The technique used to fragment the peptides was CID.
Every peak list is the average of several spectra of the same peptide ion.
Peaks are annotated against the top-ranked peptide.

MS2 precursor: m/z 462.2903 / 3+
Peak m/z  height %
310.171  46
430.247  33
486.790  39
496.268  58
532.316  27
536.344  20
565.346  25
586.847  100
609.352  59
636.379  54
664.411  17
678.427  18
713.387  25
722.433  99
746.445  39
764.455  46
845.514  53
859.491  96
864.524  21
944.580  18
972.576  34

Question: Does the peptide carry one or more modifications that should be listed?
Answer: Negative.

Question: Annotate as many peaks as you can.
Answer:
586.847: y10++
722.433: y6
859.491: y7
609.352: y5
496.268: y4
636.379: y11++
310.171: y2
486.790: y8++
972.576: y8
430.247: y7++

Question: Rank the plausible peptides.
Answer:
1. LVSLLHLISVYK (99%)